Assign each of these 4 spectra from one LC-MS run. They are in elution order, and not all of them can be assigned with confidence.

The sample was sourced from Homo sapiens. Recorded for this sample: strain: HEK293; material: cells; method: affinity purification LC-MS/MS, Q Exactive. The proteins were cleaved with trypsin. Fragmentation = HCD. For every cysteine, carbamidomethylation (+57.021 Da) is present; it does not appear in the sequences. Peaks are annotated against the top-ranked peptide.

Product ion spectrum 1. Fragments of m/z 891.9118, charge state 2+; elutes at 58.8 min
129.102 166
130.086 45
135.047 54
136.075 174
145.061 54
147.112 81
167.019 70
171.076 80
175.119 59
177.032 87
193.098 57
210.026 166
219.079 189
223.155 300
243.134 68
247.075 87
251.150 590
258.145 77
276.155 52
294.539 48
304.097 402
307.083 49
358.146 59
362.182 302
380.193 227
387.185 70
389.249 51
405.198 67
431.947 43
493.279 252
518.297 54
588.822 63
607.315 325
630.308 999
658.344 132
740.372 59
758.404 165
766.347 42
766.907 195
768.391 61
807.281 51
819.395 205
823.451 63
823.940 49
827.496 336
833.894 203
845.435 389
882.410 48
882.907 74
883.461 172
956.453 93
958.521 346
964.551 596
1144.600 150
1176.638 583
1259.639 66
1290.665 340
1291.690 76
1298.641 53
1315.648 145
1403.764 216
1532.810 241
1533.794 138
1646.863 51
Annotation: 129.10 [y1-H2O], 130.09 [y1-NH3], 136.08 [immonium Y], 147.11 [y1], 219.08 [a2], 247.08 [b2], 258.15 [y2-H2O], 276.16 [y2], 304.10 [b3], 387.19 [y3-H2O], 405.20 [y3], 630.31 [y5], 758.40 [y6], 807.28 [b7-NH3], 833.89 [y14++], 845.44 [y7], 882.41 [prec-H2O++], 882.91 [prec-H2O++ iso1], 958.52 [y8], 1144.60 [y9], 1298.64 [y11-NH3]
Rank 1: DMGYGNWISKPQEEK via the M+1 peak
Confidence: 0.90
Also possible: nothing close
Theoretical neutral mass: 1780.8090 Da
Cleavages seen: 11 of 14
Precursor neutral mass: 1781.809 Da (M+1 peak)

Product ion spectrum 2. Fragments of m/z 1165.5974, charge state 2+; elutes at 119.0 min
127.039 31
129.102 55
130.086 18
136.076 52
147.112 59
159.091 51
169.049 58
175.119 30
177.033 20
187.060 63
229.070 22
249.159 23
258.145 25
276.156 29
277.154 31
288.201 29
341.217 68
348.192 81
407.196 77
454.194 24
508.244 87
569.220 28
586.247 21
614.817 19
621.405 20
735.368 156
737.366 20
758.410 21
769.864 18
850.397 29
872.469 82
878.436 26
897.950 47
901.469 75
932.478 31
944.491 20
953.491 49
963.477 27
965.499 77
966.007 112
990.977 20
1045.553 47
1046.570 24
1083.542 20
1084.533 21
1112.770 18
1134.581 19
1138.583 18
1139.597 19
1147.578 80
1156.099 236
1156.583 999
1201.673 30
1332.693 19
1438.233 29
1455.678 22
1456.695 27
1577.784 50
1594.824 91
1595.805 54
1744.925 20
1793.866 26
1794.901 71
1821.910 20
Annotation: 129.10 [y1-H2O], 130.09 [y1-NH3], 147.11 [y1], 258.15 [y2-H2O], 276.16 [y2], 341.22 [internal QVL], 407.20 [y3], 454.19 [b5-NH3], 508.24 [y4], 569.22 [b6-NH3], 586.25 [b6], 735.37 [y6], 850.40 [y7], 872.47 [y15++], 953.49 [b18-NH3++], 963.48 [y8], 965.50 [y17++], 966.01 [y17++ iso1], 1083.54 [b20-NH3++], 1139.60 [b11], 1156.10 [prec-H2O++], 1156.58 [prec-NH3++], 1577.78 [b15-NH3], 1594.82 [b15], 1821.91 [b17]
Rank 1: QGVDADINGLRQVLDNLTMEK via the M+1 peak
Confidence: 0.90
Also possible: nothing close
Theoretical neutral mass: 2328.1744 Da
Cleavages seen: 10 of 20
Precursor neutral mass: 2329.180 Da (M+1 peak)

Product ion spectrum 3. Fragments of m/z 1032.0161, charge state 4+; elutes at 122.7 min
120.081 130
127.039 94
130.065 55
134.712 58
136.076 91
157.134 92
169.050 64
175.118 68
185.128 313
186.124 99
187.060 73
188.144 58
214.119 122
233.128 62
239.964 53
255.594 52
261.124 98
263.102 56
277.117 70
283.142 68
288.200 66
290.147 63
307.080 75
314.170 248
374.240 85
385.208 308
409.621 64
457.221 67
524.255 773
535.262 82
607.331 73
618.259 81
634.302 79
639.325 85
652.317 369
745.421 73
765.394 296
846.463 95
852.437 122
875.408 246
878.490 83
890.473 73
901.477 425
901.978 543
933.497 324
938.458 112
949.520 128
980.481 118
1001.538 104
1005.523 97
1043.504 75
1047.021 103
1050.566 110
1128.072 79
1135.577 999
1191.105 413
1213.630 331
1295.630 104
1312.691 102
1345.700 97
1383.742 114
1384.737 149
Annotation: 120.08 [immonium F], 136.08 [immonium Y], 157.13 [a2], 175.12 [y1], 185.13 [b2], 186.12 [internal VN-CO], 214.12 [internal VN], 233.13 [internal PY-CO], 261.12 [internal PY], 263.10 [internal FD], 283.14 [internal PAN], 290.15 [y2], 314.17 [b3], 385.21 [b4], 457.22 [internal WGVN], 524.26 [y4], 634.30 [y5-H2O], 639.33 [internal PAQWGV], 652.32 [y5], 765.39 [y6], 875.41 [b8], 878.49 [y7], 933.50 [y17++], 949.52 [y8], 1005.52 [y19++], 1043.50 [b10], 1050.57 [y9], 1135.58 [y21++], 1191.11 [y22-NH3++], 1213.63 [y10], 1312.69 [y11], 1383.74 [y12], 1384.74 [y12 iso1]
Rank 1: ALEAFDLDPAQWGVNVQPYSGSPANLAVYTALLQPHDR via the M+1 peak
Confidence: 0.70
Also possible: ALEAFDLDPAQWGVN(+0.98)VQPYSGSPANLAVYTALLQPHDR, 0.10; ALEAFDLDPAQ(+0.98)WGVNVQPYSGSPANLAVYTALLQPHDR, 0.05; other, 0.15
Precursor neutral mass: 4124.035 Da (M+1 peak)

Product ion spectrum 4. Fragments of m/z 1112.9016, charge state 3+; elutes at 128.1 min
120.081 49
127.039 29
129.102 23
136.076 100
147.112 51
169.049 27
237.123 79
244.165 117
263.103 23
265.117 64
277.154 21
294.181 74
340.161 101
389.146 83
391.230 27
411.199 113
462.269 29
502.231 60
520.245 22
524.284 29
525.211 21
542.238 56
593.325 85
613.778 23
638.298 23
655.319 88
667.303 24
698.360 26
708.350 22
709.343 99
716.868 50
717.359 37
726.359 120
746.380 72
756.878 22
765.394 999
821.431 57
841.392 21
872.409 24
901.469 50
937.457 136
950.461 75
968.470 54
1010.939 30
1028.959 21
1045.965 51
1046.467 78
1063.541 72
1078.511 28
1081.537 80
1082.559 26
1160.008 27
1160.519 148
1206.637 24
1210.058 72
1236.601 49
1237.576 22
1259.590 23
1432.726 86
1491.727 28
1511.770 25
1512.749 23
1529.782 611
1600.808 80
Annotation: 120.08 [immonium F], 129.10 [y1-H2O], 147.11 [y1], 263.10 [b2], 277.15 [y2-NH3], 294.18 [y2], 340.16 [internal PGAN], 389.15 [b4-H2O], 411.20 [internal PGANA], 502.23 [b5-H2O], 520.25 [b5], 542.24 [internal PGANAM], 593.33 [y5], 667.30 [b6], 708.35 [y6], 716.87 [y13++], 756.88 [y14-NH3++], 765.39 [y14++], 821.43 [y7], 950.46 [b9-H2O], 968.47 [b9], 1063.54 [b10-H2O], 1081.54 [b10], 1206.64 [y11], 1432.73 [y13], 1491.73 [b15], 1511.77 [y14-H2O], 1512.75 [y14-NH3], 1529.78 [y14], 1600.81 [y15]
Rank 1: DFGSIFSTLLPGANAMLAPPEGQTVLDGLEFK via the M+1 peak
Confidence: 0.90
Also possible: nothing close
Theoretical neutral mass: 3334.6795 Da
Cleavages seen: 15 of 31
Precursor neutral mass: 3335.683 Da (M+1 peak)